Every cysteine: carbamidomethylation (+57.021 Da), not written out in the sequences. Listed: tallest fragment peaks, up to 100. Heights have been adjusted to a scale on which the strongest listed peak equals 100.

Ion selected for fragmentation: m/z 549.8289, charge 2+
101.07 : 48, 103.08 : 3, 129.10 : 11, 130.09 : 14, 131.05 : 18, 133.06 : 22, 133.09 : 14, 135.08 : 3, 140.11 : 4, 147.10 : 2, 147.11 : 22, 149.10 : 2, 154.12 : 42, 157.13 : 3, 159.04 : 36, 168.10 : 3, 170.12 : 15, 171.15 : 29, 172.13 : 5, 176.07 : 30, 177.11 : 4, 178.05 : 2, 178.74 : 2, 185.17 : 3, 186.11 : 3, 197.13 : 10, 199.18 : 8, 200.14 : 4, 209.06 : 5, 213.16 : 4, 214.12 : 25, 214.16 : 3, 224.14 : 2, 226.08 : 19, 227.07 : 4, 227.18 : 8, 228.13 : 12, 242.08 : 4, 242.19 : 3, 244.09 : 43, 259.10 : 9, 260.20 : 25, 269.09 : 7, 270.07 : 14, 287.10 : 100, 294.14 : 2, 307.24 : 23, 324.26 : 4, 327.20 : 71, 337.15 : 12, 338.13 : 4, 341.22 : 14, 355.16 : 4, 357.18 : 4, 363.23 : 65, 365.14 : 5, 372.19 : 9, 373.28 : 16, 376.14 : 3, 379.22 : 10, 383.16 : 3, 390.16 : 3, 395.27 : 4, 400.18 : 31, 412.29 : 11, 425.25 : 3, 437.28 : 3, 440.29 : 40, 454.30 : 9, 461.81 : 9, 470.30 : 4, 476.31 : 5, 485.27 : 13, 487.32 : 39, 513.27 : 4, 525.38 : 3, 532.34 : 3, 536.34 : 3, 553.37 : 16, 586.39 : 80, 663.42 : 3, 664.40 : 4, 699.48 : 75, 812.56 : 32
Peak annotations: 101.07 imm(Q), 129.10 y1-H2O, 130.09 y1-NH3, 131.05 a1, 147.11 y1, 159.04 b1, 185.17 internal-IV-CO, 199.18 internal-LI-CO, 200.14 internal-NL-CO, 213.16 internal-IV, 214.12 internal-VN, 227.18 internal-LI, 228.13 internal-NL, 242.19 y2-H2O, 259.10 a2, 260.20 y2, 269.09 b2-H2O, 270.07 b2-NH3, 287.10 b2, 327.20 internal-IVN, 341.22 internal-NLL, 372.19 a3, 373.28 y3, 383.16 b3-NH3, 400.18 b3, 440.29 internal-LIVN, 454.30 internal-QLIV, 470.30 y4-NH3, 485.27 a4, 487.32 y4, 513.27 b4, 586.39 y5, 699.48 y6, 812.56 y7
Call: (carb)-DQLIVNLLK [85%]
Chemical formula: C49H87N13O15
Error: -1.1 ppm
Intensity explained: 63%

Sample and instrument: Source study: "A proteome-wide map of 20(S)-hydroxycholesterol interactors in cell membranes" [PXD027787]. Sample organism: Mus musculus. Experimental condition: strain: NIH3T3; material: cell lysate; extract: biotinylated 20(S)-hydroxycholesterol probe pulldown. The digestion used trypsin. Dissociation method: HCD.